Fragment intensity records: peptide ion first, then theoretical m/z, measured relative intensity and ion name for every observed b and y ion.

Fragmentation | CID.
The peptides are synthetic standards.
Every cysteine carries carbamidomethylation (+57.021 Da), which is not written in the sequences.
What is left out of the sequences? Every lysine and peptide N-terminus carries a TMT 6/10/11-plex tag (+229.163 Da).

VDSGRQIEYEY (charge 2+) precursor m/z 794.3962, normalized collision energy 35
311.124 : 1 y2 | 329.239 : 11 b1 | 372.714 : 9 b5++ | 436.743 : 10 b6++ | 444.266 : 78 b2 | 474.187 : 2 y3 |
493.285 : 11 b7++ | 531.298 : 5 b3 | 557.806 : 89 b8++ | 588.319 : 5 b4 | 603.230 : 1 y4 | 630.281 : 2 y10++ |
639.338 : 25 b9++ | 703.859 : 100 b10++ | 716.314 : 2 y5 | 744.420 : 8 b5 | 844.372 : 1 y6 | 872.479 : 3 b6 |
985.563 : 6 b7 | 1000.473 : 2 y7 | 1057.495 : 6 y8 | 1114.605 : 12 b8 | 1144.527 : 80 y9 | 1259.554 : 20 y10 |
1277.669 : 5 b9 | 1406.711 : 2 b10

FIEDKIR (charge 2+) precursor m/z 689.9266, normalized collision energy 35
288.203 : 2 y2 | 377.239 : 17 b1 | 380.748 : 2 y4++ | 490.323 : 12 b2 | 501.811 : 3 y6++ | 546.329 : 6 b5++ |
602.871 : 16 b6++ | 619.365 : 24 b3 | 645.461 : 100 y3 | 734.392 : 90 b4 | 760.488 : 21 y4 | 889.530 : 12 y5 |
1002.615 : 20 y6 | 1091.650 : 5 b5 | 1204.734 : 20 b6

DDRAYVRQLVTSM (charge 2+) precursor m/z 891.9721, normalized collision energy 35
345.197 : 6 b1 | 460.224 : 8 b2 | 553.301 : 2 b7++ | 616.325 : 2 b3 | 617.331 : 2 b8++ | 662.364 : 38 y11++ |
673.873 : 1 b9++ | 719.877 : 100 y12++ | 723.407 : 5 b10++ | 773.931 : 2 b11++ | 817.447 : 15 b12++ | 834.450 : 3 y7 |
850.426 : 2 b5 | 933.519 : 2 y8 | 949.494 : 2 b6 | 1096.582 : 2 y9 | 1105.595 : 1 b7 | 1167.619 : 4 y10 |
1323.720 : 5 y11 | 1438.747 : 3 y12

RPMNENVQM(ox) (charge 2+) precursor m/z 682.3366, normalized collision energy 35
294.112 : 3 y2 | 386.271 : 16 b1 | 429.229 : 6 b5++ | 486.250 : 13 b6++ | 535.784 : 19 b7++ | 599.814 : 100 b8++ |
614.365 : 10 b3 | 636.266 : 10 y5 | 857.450 : 10 b5 | 971.493 : 6 b6 | 978.402 : 13 y8 | 1070.561 : 23 b7 |
1198.620 : 13 b8

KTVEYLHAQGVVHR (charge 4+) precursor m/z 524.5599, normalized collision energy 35
175.119 : 6 y1 | 294.218 : 2 b1++ | 312.178 : 2 y2 | 339.530 : 3 y9+++ | 383.720 : 6 y7++ | 394.276 : 4 b3++ |
411.246 : 7 y3 | 436.898 : 1 y11+++ | 443.936 : 45 b7+++ | 452.249 : 8 y8++ | 458.797 : 19 b4++ | 467.615 : 19 b8+++ |
469.921 : 2 y12+++ | 503.604 : 10 y13+++ | 508.791 : 20 y9++ | 510.315 : 36 y4 | 529.308 : 7 b10+++ | 540.329 : 26 b5++ |
562.331 : 13 b11+++ | 567.336 : 27 y5 | 587.428 : 4 b1 | 590.323 : 6 y10++ | 595.354 : 8 b12+++ | 596.871 : 100 b6++ |
641.040 : 15 b13+++ | 654.844 : 3 y11++ | 665.400 : 21 b7++ | 695.395 : 22 y6 | 700.919 : 9 b8++ | 704.378 : 1 y12++ |
766.432 : 17 y7 | 793.459 : 3 b10++ | 842.993 : 3 b11++ | 892.527 : 9 b12++ | 903.491 : 1 y8 | 1192.734 : 2 b6

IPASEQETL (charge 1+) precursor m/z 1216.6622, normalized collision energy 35
343.254 : 4 b1 | 440.307 : 1 b2 | 490.251 : 2 y4 | 511.344 : 9 b3 | 598.376 : 6 b4 | 706.325 : 3 y6 |
727.419 : 20 b5 | 855.477 : 19 b6 | 874.415 : 100 y8 | 984.520 : 48 b7 | 1085.568 : 37 b8

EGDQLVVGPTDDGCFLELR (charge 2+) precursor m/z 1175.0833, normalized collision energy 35
359.213 : 3 b1 | 416.234 : 2 b2 | 530.330 : 5 y4 | 531.261 : 66 b3 | 659.320 : 26 b4 | 677.398 : 2 y5 |
772.404 : 39 b5 | 837.429 : 2 y6 | 871.472 : 70 b6 | 894.450 : 100 y7 | 970.541 : 84 b7 | 1009.477 : 44 y8 |
1027.562 : 20 b8 | 1124.504 : 11 y9 | 1225.552 : 4 y10 | 1322.604 : 26 y11 | 1340.690 : 32 b11 | 1379.626 : 92 y12 |
1455.716 : 54 b12 | 1478.694 : 52 y13 | 1512.738 : 3 b13 | 1577.763 : 21 y14 | 1672.769 : 3 b14 | 1690.847 : 6 y15 |
1818.906 : 25 y16 | 1819.837 : 16 b15 | 1932.921 : 2 b16 | 1933.932 : 3 y17 | 1990.954 : 8 y18

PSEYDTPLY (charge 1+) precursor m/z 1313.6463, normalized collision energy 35
414.255 : 2 b2 | 543.298 : 10 b3 | 706.361 : 8 b4 | 821.388 : 100 b5 | 922.436 : 47 b6 | 1019.488 : 4 b7 |
1132.572 : 25 b8

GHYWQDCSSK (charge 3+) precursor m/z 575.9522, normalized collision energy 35
212.629 : 1 b2++ | 275.674 : 5 y3++ | 287.192 : 2 b1 | 294.161 : 2 b3++ | 355.689 : 9 y4++ | 376.276 : 48 y1 |
387.200 : 37 b4++ | 413.202 : 7 y5++ | 424.251 : 21 b2 | 451.230 : 75 b5++ | 463.308 : 45 y2 | 477.232 : 13 y6++ |
508.743 : 100 b6++ | 550.340 : 60 y3 | 587.314 : 36 b3 | 588.758 : 21 b7++ | 632.274 : 13 b8++ | 651.803 : 9 y8++ |
675.790 : 12 b9++ | 710.370 : 41 y4 | 720.332 : 4 y9++ | 773.393 : 27 b4 | 825.397 : 37 y5 | 901.452 : 11 b5 |
953.456 : 11 y6 | 1016.479 : 5 b6 | 1139.535 : 1 y7